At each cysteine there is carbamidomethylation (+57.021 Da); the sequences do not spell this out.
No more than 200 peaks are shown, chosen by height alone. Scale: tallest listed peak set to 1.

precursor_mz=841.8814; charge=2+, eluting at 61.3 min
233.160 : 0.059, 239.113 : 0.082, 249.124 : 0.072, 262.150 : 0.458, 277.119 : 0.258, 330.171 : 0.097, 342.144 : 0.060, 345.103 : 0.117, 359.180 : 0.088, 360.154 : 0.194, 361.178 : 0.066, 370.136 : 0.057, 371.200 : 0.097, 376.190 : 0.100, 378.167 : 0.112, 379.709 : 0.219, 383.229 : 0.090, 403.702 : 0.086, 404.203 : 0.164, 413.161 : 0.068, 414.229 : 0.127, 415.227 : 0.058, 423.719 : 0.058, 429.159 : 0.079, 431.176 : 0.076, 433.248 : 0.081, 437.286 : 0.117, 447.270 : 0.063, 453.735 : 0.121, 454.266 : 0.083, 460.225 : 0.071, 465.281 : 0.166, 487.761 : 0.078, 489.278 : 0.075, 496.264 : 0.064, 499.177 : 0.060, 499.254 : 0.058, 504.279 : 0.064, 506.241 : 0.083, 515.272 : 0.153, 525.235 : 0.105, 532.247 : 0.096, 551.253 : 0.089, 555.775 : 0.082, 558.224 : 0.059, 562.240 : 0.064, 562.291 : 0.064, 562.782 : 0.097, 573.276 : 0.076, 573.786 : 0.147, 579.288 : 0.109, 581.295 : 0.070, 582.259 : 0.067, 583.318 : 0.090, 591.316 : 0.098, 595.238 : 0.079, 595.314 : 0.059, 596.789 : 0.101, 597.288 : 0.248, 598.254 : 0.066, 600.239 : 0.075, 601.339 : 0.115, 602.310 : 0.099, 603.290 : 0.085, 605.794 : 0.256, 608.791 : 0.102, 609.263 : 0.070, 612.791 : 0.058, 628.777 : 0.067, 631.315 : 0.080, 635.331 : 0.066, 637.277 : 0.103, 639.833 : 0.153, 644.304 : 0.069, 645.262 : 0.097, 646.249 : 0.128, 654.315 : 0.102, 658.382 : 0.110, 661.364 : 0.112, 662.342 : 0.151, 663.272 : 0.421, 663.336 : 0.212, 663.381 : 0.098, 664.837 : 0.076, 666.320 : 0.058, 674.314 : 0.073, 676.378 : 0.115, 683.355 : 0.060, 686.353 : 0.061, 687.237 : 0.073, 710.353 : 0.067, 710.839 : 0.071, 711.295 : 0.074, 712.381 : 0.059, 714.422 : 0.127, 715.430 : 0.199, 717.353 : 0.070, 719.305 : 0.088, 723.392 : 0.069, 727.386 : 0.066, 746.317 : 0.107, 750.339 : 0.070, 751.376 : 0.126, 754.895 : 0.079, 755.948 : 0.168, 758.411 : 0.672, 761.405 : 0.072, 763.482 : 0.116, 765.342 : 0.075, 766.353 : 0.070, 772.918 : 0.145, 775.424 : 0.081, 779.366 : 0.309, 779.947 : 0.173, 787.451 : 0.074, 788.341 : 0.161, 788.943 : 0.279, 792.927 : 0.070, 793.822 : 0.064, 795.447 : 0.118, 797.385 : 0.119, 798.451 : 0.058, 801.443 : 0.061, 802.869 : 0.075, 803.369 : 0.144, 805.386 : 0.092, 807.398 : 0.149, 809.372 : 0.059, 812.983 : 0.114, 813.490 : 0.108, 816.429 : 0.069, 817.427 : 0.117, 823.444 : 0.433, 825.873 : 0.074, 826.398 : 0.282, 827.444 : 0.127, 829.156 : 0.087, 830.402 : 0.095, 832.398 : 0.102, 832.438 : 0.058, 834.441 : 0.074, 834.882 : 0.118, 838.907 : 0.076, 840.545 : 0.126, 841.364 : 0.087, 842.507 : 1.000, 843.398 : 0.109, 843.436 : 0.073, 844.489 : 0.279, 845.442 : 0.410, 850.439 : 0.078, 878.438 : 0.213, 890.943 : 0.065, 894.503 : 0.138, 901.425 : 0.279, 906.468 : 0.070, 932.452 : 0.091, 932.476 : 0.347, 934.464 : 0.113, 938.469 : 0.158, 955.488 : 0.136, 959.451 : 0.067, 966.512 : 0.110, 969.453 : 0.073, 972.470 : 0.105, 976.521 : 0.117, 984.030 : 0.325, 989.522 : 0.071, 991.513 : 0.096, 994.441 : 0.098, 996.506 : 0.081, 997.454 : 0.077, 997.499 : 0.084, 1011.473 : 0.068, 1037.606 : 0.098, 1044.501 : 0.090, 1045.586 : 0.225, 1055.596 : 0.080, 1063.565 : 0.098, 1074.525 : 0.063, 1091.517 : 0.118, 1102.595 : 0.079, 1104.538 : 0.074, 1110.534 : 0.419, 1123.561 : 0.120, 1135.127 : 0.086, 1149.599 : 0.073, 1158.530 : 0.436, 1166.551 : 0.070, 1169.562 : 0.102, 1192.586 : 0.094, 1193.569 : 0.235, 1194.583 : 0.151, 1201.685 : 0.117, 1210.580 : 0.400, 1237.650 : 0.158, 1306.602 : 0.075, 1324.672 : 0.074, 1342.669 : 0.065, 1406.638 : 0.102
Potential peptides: {"FETFDAALDEFYSK": "90%"}
Molecular formula: C79H107N15O26 | Mass error: -1.7 ppm | Bond coverage: 6 of 13 | Stretches of unproven order: F1-E2, D5-A6, D9-K14
Assigned peaks:
mz,ion
788.341,y6
901.425,y7
972.470,y8
1158.530,y10
1406.638,y12
277.119,b2
378.167,b3
525.235,b4
711.295,b6
644.304,y11-H2O^2
360.154,b3-H2O
249.124,a2

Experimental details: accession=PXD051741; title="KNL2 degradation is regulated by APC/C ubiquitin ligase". organism=Arabidopsis thaliana. Sample details: extract: IgG bead affinity purification, in-gel tryptic digest. Digest: trypsin. Spectra from maXis.